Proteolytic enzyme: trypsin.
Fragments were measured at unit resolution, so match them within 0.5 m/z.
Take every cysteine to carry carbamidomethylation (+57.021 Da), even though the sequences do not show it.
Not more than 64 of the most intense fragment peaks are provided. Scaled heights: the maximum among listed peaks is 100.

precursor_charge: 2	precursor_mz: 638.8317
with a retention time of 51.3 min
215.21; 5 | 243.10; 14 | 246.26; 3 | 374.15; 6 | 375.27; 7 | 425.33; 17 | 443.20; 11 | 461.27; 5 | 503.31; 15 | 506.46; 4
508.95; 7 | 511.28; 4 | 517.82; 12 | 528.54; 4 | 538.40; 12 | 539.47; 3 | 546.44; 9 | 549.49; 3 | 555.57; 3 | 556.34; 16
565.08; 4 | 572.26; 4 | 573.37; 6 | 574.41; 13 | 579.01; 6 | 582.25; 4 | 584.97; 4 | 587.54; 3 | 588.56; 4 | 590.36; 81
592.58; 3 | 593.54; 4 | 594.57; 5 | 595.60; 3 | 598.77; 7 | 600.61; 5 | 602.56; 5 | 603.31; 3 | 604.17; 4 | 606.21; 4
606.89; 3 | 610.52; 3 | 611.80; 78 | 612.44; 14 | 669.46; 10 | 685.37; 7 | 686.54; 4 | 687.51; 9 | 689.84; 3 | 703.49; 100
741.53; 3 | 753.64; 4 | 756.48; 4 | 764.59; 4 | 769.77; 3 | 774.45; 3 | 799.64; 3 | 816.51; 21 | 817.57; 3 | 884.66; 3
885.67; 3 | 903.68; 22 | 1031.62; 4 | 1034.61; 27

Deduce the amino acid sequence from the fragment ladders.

In neutral form, the 2+ precursor at m/z 638.8317 has a mass of 1275.649 Da.

The y-ion series, read from the C-terminus, with a start of 19.018 (water plus a proton):
y2 246.26: +227.24 = possibly A + R, or K/Q + V, or L/I + N
y3 375.27: +129.01 = E
y4 503.31: +128.04 = K/Q
y5 590.36: +87.05 = S
y6 703.49: +113.13 = L/I
y7 816.51: +113.02 = L/I
y8 903.68: +87.17 = S
y9 1034.61: +130.93 = M
Delta mass, final y ion to intact peptide (MH+): 242.05 = possibly E + L/I, or K/Q + N

Start at 1.007 (a proton) and follow the b series from the N-terminus:
b2 243.10: +242.09 = possibly E + L/I, or K/Q + N
b3 374.15: +131.05 = M
b4 461.27: +87.12 = S
b5 574.41: +113.14 = L/I
b6 687.51: +113.10 = L/I
b7 774.45: +86.94 = S
b9 1031.62: +257.17 = possibly A + W, or C(+57.02) + P, or E + K/Q, or R + T
Between the last b ion and the whole peptide (MH+ - H2O): 227.03 = possibly A + R, or K/Q + V, or L/I + N

That gives {242.09}MSLLS(K/Q)E{227.24}; these steps do not settle the rest. L stands for leucine or isoleucine, which have the same mass.

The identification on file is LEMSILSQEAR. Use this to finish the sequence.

The gap of 242.09 is LE, calculated 242.127.
The gap of 227.24 is AR, calculated 227.138.
Its calculated mass is 1275.649 Da, and the precursor gives 1275.649.

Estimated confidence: high, 99%
Assignments: 703.49: y6 | 590.36: y5 | 1034.61: y9 | 903.68: y8 | 816.51: y7 | 556.34: b5-H2O | 503.31: y4 | 243.10: b2 | 574.41: b5 | 517.82: y9 2+ | 443.20: b4-H2O | 669.46: b6-H2O | 687.51: b6 | 546.44: a5 | 685.37: y6-H2O | 375.27: y3 | 374.15: b3 | 215.21: a2 | 461.27: b4 | 756.48: b7-H2O | 572.26: y5-H2O | 1031.62: b9 | 246.26: y2 | 884.66: b8-H2O | 774.45: b7 | 817.57: y7 iso1